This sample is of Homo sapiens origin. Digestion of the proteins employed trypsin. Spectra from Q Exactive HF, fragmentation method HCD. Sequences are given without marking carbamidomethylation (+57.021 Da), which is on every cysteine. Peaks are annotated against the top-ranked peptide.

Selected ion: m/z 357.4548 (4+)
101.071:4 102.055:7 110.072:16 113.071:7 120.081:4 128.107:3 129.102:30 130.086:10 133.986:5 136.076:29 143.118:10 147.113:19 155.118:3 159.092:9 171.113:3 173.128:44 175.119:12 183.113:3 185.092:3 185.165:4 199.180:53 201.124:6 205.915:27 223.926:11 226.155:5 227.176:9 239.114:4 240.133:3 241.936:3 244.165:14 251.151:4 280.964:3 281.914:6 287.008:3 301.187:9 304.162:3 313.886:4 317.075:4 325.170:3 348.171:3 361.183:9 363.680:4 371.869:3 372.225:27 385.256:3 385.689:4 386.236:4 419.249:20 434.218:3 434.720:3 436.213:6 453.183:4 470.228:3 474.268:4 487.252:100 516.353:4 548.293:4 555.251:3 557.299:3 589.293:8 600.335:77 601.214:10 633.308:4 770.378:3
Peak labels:
147.113 y1
516.353 y4
557.299 y9++
371.869 y9+++
201.124 b2
129.102 y1-H2O
130.086 y1-NH3
385.256 y3-H2O
386.236 y3-NH3
548.293 y9-H2O++
183.113 b2-H2O
173.128 a2
101.071 imm. Q
102.055 imm. E
110.072 imm. H
Call: TVLHTETEIQKK (good)
Modified residues: none
Chemical formula: C62H107N17O21
Calculated monoisotopic mass: 1425.7827 Da
Species: Homo sapiens
Stretches of unproven order: T1-V2, H4-E8, I9-K11